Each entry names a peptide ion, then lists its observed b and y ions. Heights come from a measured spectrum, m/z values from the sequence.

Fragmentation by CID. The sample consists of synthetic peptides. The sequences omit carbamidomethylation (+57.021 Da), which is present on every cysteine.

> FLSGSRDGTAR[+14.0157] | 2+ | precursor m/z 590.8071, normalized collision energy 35
189.135 : 15% y1, 260.172 : 4% y2,
261.160 : 12% b2, 345.188 : 2% y6++,
348.192 : 5% b3, 361.219 : 2% y3,
382.190 : 1% b7++, 388.704 : 3% y7++,
405.213 : 1% b4, 410.701 : 1% b8++,
417.215 : 15% y8++, 418.241 : 90% y4,
460.731 : 14% y9++, 492.245 : 2% b5,
496.743 : 9% b10++, 517.273 : 7% y10++,
533.268 : 33% y5, 648.346 : 9% b6,
763.373 : 100% b7, 776.401 : 1% y7,
820.395 : 1% b8, 833.422 : 1% y8,
920.454 : 5% y9, 921.442 : 5% b9,
992.480 : 43% b10

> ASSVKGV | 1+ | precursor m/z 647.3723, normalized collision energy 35
246.108 : 7% b3, 303.203 : 51% y3,
345.177 : 54% b4, 402.271 : 15% y4,
473.272 : 46% b5, 489.303 : 25% y5,
530.293 : 100% b6, 576.335 : 6% y6

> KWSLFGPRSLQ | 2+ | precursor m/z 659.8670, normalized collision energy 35
260.160 : 2% y2, 315.182 : 11% b2,
329.188 : 1% y6++, 402.214 : 4% b3,
459.264 : 2% y8++, 486.774 : 4% b8++,
502.780 : 2% y9++, 503.294 : 5% y4,
515.298 : 11% b4, 530.290 : 8% b9++,
586.832 : 59% b10++, 595.819 : 23% y10++,
600.346 : 33% y5, 662.366 : 3% b5,
719.388 : 9% b6, 804.436 : 75% y7,
816.440 : 2% b7, 917.520 : 30% y8,
972.541 : 4% b8, 1004.552 : 100% y9,
1059.573 : 4% b9, 1172.657 : 17% b10,
1190.632 : 61% y10

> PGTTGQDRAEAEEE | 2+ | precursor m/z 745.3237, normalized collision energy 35
277.103 : 15% y2, 357.177 : 1% b4,
406.146 : 8% y3, 474.699 : 2% y8++,
477.183 : 16% y4, 507.236 : 4% b10++,
538.728 : 1% y9++, 542.257 : 3% b6,
606.225 : 4% y5, 607.276 : 25% b12++,
657.284 : 8% b7, 671.797 : 100% b13++,
696.797 : 6% y13++, 813.385 : 6% b8,
833.364 : 4% y7, 884.422 : 10% b9,
948.391 : 5% y8, 1013.465 : 36% b10,
1084.502 : 34% b11, 1213.544 : 45% b12,
1342.587 : 2% b13

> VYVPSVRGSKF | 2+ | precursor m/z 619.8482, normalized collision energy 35
263.139 : 40% b2, 362.207 : 10% b3,
438.235 : 1% y4, 439.248 : 45% y8++,
473.261 : 1% b9++, 488.782 : 43% y9++,
537.309 : 2% b10++, 546.292 : 4% b5,
570.314 : 5% y10++, 594.336 : 2% y5,
693.404 : 1% y6, 780.436 : 4% y7,
801.462 : 1% b7, 877.489 : 100% y8,
945.515 : 2% b9, 976.557 : 10% y9

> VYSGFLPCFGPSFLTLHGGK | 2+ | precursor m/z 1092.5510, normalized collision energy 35
398.215 : 2% y4, 511.299 : 1% y5,
554.261 : 2% b5, 612.346 : 3% y6,
667.345 : 8% b6, 725.430 : 3% y7,
759.382 : 19% y14++, 815.924 : 10% y15++,
872.499 : 2% y8, 889.458 : 2% y16++,
917.969 : 3% y17++, 924.428 : 1% b8,
961.485 : 13% y18++, 1019.498 : 1% b19++,
1043.017 : 1% y19++, 1056.584 : 10% y10,
1071.497 : 5% b9, 1113.605 : 16% y11,
1128.518 : 2% b10, 1260.674 : 7% y12,
1420.704 : 3% y13, 1517.757 : 100% y14,
1572.755 : 2% b14, 1630.841 : 6% y15,
1786.887 : 2% b16, 1923.946 : 3% b17

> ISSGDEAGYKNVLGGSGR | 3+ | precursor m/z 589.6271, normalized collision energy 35
201.123 : 4% b2, 273.653 : 2% y6++,
376.194 : 5% y4, 433.215 : 40% y5,
444.257 : 3% y9++, 460.204 : 1% b5,
525.788 : 2% y10++, 546.299 : 32% y6,
554.299 : 6% y11++, 561.757 : 5% b11++,
611.291 : 19% b12++, 645.368 : 4% y7,
654.339 : 10% y13++, 660.284 : 4% b7,
667.833 : 16% b13++, 696.344 : 3% b14++,
711.852 : 2% y14++, 740.363 : 10% y15++,
759.411 : 4% y8, 768.370 : 1% b16++,
783.879 : 100% y16++, 827.395 : 48% y17++,
880.368 : 3% b9, 1008.463 : 2% b10,
1221.575 : 2% b12